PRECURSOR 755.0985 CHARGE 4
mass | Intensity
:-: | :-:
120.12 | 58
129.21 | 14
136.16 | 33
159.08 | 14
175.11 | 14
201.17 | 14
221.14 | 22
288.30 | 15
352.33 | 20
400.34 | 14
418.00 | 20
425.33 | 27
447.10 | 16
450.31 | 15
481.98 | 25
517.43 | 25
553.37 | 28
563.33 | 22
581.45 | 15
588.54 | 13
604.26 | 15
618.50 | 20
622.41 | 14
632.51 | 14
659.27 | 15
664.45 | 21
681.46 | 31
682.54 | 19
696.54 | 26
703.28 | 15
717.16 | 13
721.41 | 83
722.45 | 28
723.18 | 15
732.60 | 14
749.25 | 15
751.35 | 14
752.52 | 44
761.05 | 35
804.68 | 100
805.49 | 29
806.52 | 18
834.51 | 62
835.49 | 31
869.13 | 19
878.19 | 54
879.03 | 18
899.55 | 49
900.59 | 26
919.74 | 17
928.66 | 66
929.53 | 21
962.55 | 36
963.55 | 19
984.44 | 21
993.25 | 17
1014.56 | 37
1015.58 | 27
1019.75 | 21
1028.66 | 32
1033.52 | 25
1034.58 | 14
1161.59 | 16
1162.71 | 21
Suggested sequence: KGDVYTGLQAETFSEDDFDFAQQHLR, 99%
PTMs: none | Theoretical neutral mass: 3016.3839 Da | Precursor mass error: -6.3 ppm | Measured neutral mass: 3016.365 Da | Specificity: one end was not made by the enzyme | Residues the ladder does not order: K1-V4, T6-G7
Ion assignments: 804.68 = y13^2, 721.41 = b7, 928.66 = y15^2, 834.51 = b8, 120.12 = imm F, 878.19 = y14^2, 899.55 = y7, 752.52 = y6, 1014.56 = y8, 962.55 = b9, 761.05 = y12^2, 136.16 = imm Y, 1028.66 = y17^2, 681.46 = y5, 835.49 = b8 isotope, 722.45 = b7 isotope, 553.37 = y4, 425.33 = y3, 900.59 = y7 isotope, 696.54 = y11^2, 1033.52 = b10, 517.43 = b10^2, 481.98 = b9^2, 563.33 = b5, 1162.71 = b11, 664.45 = b6 or y5-NH3, 418.00 = b8^2, 963.55 = b9 isotope, 869.13 = y14-H2O^2, 993.25 = y16^2, 1161.59 = y9, 288.30 = y2, 581.45 = y9^2, 450.31 = y7^2, 632.51 = b12^2, 175.11 = y1, 400.34 = b4, 1034.58 = b10 isotope

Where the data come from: enzyme=trypsin. The measurements used Orbitrap Fusion as the mass spectrometer and HCD for fragmentation. Fragment tolerance: 0.5 m/z.